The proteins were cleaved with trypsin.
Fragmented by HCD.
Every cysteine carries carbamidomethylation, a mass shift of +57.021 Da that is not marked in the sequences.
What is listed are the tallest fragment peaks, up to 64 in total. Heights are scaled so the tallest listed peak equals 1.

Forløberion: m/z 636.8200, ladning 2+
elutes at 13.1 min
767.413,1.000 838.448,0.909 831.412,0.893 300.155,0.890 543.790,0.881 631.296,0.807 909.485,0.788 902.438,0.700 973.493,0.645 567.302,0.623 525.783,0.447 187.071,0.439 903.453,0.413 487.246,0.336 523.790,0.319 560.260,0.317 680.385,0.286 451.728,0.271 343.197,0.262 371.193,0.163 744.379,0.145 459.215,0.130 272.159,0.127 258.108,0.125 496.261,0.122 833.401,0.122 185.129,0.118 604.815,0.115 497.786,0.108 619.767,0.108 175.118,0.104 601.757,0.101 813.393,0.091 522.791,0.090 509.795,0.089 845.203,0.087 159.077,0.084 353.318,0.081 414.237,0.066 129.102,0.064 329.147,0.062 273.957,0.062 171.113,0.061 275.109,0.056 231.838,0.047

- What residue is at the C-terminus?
  That is arginine (R).

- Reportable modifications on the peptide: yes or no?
  Yes. To report: oxidation on M11.

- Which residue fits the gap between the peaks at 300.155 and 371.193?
  Gap 71.038: alanine (A), residue mass 71.037.

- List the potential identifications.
  GEIAASIATHM[Oxidation]R
Probability correct: 0.99

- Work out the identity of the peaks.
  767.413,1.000 [y7-CH4SO] 838.448,0.909 [y8-CH4SO] 831.412,0.893 [y7] 300.155,0.890 [b3] 543.790,0.881 [y10 2+] 631.296,0.807 [y5] 909.485,0.788 [y9-CH4SO] 902.438,0.700 [n/a] 973.493,0.645 [y9] 567.302,0.623 [y5-CH4SO] 525.783,0.447 [n/a] 187.071,0.439 [b2] 903.453,0.413 [n/a] 487.246,0.336 [y9 2+] 523.790,0.319 [n/a] 560.260,0.317 [y4] 680.385,0.286 [y6-CH4SO] 451.728,0.271 [y8 2+] 343.197,0.262 [a4] 371.193,0.163 [b4] 744.379,0.145 [y6] 459.215,0.130 [y3] 272.159,0.127 [a3] 258.108,0.125 [n/a] 496.261,0.122 [y4-CH4SO] 833.401,0.122 [n/a] 185.129,0.118 [internal-IA] 604.815,0.115 [n/a] 497.786,0.108 [n/a] 619.767,0.108 [n/a] 175.118,0.104 [y1] 601.757,0.101 [n/a] 813.393,0.091 [n/a] 522.791,0.090 [n/a] 509.795,0.089 [n/a] 845.203,0.087 [n/a] 159.077,0.084 [a2] 353.318,0.081 [n/a] 414.237,0.066 [n/a] 129.102,0.064 [n/a] 329.147,0.062 [n/a] 273.957,0.062 [n/a] 171.113,0.061 [n/a] 275.109,0.056 [n/a] 231.838,0.047 [n/a]

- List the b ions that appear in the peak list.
  b2, b3 and b4.